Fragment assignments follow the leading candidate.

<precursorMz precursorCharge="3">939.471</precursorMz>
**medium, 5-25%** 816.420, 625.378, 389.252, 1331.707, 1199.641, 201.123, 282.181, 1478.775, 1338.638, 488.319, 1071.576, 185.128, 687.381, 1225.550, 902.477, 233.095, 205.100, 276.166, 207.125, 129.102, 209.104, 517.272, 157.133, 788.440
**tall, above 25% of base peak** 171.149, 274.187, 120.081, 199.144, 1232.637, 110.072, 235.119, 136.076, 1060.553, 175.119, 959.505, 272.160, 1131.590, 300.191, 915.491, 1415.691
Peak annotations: 175.119 = y1 +R, 276.166 = y2 +T, 389.252 = y3 +I, 488.319 = y4 +V, 625.378 = y5 +H, 788.440 = y6 +Y, 902.477 = y7 +N, 959.505 = y8 +G, 1060.553 = y9 +T, 1131.590 = y10 +A, 1232.637 = y11 +T, 1331.707 = y12 +V, 1478.775 = y13 +F, 199.144 = b2 +VV, 300.191 = b3 +T, 1225.550 = b12, 1338.638 = b13 +I, 282.181 = b3-H2O, 171.149 = a2, 201.123 = internal VT, 205.100 = internal TM-CO, 209.104 = internal AH, 233.095 = internal TM, 272.160 = internal VTA, 110.072 = H immonium, 120.081 = F immonium, 136.076 = Y immonium
ID: VVTMEEAAAHADIFVTATGNYHVITR
Match confidence: 0.99
Also possible: none
Calculated mass: 2815.3963 Da; Explained intensity: 73%; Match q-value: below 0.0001; Source protein: Adenosylhomocysteinase (ahcY, Q7WQX5); Residues: 300-325; Species: Bordetella bronchiseptica; Measured neutral mass: 2815.391 Da

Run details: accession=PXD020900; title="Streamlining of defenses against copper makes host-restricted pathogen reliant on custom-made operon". This sample is of Bordetella bronchiseptica origin. The sample: material: cells; medium: Stainer-Scholte medium. The digestion used trypsin. Instrument for these spectra: Q Exactive.